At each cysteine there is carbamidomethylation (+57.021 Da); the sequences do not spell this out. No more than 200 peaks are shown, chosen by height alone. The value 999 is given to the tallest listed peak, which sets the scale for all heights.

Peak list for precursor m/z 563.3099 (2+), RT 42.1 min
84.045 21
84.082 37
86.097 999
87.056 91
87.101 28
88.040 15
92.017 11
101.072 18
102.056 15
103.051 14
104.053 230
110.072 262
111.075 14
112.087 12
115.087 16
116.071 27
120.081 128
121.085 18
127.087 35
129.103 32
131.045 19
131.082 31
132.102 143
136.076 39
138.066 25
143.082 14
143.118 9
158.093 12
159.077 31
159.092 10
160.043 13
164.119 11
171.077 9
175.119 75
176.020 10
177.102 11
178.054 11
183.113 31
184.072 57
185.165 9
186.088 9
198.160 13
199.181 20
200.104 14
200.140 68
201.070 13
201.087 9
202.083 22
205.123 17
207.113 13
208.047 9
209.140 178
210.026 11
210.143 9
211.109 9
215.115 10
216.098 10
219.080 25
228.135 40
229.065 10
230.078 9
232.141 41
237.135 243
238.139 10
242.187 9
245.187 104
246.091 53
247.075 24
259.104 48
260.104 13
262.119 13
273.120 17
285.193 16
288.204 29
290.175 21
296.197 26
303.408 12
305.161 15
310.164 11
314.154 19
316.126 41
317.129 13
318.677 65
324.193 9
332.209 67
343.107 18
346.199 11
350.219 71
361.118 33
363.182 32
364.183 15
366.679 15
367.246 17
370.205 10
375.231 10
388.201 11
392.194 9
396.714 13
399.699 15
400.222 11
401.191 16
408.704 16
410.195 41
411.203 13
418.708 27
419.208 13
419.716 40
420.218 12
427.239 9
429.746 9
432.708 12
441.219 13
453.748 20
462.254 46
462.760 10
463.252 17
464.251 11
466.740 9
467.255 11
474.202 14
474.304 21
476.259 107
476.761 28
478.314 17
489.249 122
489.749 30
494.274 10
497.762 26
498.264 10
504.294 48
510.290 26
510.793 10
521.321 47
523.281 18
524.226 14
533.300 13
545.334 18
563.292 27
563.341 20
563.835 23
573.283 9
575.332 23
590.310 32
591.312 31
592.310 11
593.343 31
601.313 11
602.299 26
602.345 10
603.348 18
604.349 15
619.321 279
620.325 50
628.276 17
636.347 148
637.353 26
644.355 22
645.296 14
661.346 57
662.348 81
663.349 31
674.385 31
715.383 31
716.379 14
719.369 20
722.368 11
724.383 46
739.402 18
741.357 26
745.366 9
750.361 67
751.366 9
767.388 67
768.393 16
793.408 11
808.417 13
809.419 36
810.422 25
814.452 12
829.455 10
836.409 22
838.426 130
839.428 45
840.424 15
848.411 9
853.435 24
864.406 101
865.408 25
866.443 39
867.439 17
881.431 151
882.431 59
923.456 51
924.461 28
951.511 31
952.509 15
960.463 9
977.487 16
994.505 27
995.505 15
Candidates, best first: {"HVLK[Carbamyl]DMNLI": 0.90}
Bond coverage: 7 of 8; Observed mass: 1124.605 Da; Residues whose order the peaks leave open: H1-V2
Fragment ions:
- 132.10: y1
- 245.19: y2
- 237.14: b2
- 350.22: b3
- 521.32: b4
- 636.35: b5
- 318.68: b5++
- 767.39: b6
- 881.43: b7
- 441.22: b7++
- 497.76: b8++
- 332.21: b3-H2O
- 504.29: b4-NH3
- 619.32: b5-NH3
- 310.16: b5-NH3++
- 750.36: b6-NH3
- 864.41: b7-NH3
- 432.71: b7-NH3++
- 977.49: b8-NH3
- 489.25: b8-NH3++
- 209.14: a2
- 853.44: a7
- 200.14: int(NL-CO)
- 219.08: int(DM-CO)
- 228.14: int(NL)
- 246.09: int(MN)
- 247.08: int(DM)
- 285.19: int(LK[Carbamyl])
- 361.12: int(DMN)
- 400.22: int(LK[Carbamyl]D)
- 474.20: int(DMNL)
- 86.10: imm(L/I)
- 87.06: imm(N)
- 88.04: imm(D)
- 104.05: imm(M)
- 110.07: imm(H)
- 87.10: imm(L/I) isotope
- 111.08: imm(H) isotope
- 210.14: a2 isotope
- 238.14: b2 isotope
- 489.75: b8-NH3++ isotope
- 498.26: b8++ isotope
- 620.33: b5-NH3 isotope
- 637.35: b5 isotope
- 751.37: b6-NH3 isotope
- 768.39: b6 isotope
- 865.41: b7-NH3 isotope
- 882.43: b7 isotope

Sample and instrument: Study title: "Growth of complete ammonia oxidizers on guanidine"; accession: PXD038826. The sample material stems from Candidatus Nitrospira inopinata. Peptides were produced with trypsin as the protease. Instrument = Q Exactive HF; fragmentation = HCD.